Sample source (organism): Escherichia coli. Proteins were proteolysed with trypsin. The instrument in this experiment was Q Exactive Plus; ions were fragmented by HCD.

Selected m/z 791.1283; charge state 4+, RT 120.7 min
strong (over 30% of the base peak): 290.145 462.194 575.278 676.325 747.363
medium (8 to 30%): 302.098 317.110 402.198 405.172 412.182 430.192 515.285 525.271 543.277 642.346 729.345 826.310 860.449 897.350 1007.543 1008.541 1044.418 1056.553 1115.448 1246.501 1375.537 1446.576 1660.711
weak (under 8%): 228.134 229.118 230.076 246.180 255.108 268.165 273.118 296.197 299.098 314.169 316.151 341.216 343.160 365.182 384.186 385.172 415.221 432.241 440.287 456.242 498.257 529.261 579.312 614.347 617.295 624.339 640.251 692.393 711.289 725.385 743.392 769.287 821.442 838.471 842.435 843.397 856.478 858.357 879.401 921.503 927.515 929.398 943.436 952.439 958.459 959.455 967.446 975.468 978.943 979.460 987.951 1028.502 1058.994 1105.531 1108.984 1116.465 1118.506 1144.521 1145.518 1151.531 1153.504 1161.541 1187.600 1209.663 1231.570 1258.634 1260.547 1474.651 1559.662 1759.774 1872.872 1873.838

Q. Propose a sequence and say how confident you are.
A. SDGGLLVTLAEMAFAGHC[+57.0215]GIDADIATLGDDR
Reliability: 0.99
Other possibilities: none in contention

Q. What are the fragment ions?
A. y2 290.145, y3 405.172, y4 462.194, y5 575.278, y6 676.325, y7 747.363, y8 860.449, y9 975.468, y11 1161.541, y18++ 952.439, y19++ 987.951, y22++ 1153.504, b4 317.110, b5 430.192, b6 543.277, b7 642.346, b8 743.392, b9 856.478, b10 927.515, b11 1056.553, b12 1187.600, b13 1258.634, b23++ 1151.531, y2-NH3 273.118, y7-H2O 729.345, y7-H2O++ 365.182, y8-H2O 842.435, y10-H2O 1028.502, y11-NH3 1144.521, y14-NH3 1474.651, y18-H2O++ 943.436, y19-H2O++ 978.943, y21-H2O++ 1108.984, b4-H2O 299.098, b5-H2O 412.182, b6-H2O 525.271, b7-H2O 624.339, b8-H2O 725.385, b9-H2O 838.471, a5 402.198, a6 515.285, a7 614.347, internal GGL 228.134, internal ID 229.118, internal DGG 230.076, internal DAD 302.098, internal GGLL 341.216, internal DGGL 343.160, internal TLAE 415.221, y11-NH3 isotope 1145.518
Apparently also in the isolation window: LAEGEEFTVGQSISVELFADVK/3 at m/z 790.07, with y2 246.180, b3 314.169, y5 579.312, y6 692.393, y7 821.442, y9 1007.543